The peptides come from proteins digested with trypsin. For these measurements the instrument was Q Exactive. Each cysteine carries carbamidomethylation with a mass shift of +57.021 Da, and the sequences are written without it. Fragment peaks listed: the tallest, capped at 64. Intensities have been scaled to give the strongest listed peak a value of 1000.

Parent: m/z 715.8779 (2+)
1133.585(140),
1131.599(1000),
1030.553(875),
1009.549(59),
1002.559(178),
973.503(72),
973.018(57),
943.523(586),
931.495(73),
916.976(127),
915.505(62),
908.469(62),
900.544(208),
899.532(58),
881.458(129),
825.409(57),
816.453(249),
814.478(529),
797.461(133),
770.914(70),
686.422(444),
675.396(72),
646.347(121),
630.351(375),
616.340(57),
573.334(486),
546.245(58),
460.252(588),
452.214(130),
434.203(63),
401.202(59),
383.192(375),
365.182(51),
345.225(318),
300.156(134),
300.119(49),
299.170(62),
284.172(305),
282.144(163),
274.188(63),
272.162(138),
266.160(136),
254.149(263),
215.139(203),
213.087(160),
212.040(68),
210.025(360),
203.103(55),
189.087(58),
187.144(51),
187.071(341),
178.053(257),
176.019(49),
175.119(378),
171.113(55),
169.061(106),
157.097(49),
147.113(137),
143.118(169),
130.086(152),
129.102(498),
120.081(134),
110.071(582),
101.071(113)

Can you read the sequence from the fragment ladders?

The precursor m/z of 715.8779 at charge 2+ translates to a neutral mass of 1429.741 Da.

Stepping through the y ions from the C-terminus, beginning from water plus a proton (19.018):
y1 175.119: +156.101 = R
y2 274.188: +99.069 = V
y3 345.225: +71.037 = A
y4 460.252: +115.027 = D
y5 573.334: +113.082 = L/I
y6 686.422: +113.088 = L/I
y7 814.478: +128.056 = Q
y8 943.523: +129.045 = E
y9 1030.553: +87.030 = S
y10 1131.599: +101.046 = T
Taking the last y ion from MH+ leaves 299.15 = perhaps L/I + W (order unknown)

b series read N-terminus first; origin at a proton (1.007):
b 187.071: +186.064 = perhaps W, or A + D, or E + G (order unknown)
b 300.156: +113.085 = L/I
b 401.202: +101.046 = T

These singly charged ions give only part of the sequence: [186.064]LTSEQLLDAVR. Any L could be I.

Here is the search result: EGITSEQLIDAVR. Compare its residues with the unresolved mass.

EG accounts for the 186.064 gap (calc. 186.064).
Its calculated mass is 1429.741 Da, and the precursor gives 1429.741.

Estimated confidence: confident, 99%
Assignments: immonium Q (101.071), int GI-CO (143.118), b2-H2O (169.061), int GI (171.113), y1 (175.119), b2 (187.071), int IT-CO (187.144), int TS (189.087), int IT (215.139), a3 (272.162), y2 (274.188), b3-H2O (282.144), b3 (300.156), y3 (345.225), b4-H2O (383.192), b4 (401.202), y4 (460.252), y5 (573.334), y6 (686.422), y7-NH3 (797.461), y7 (814.478), y8 (943.523), y9 (1030.553), y10 (1131.599)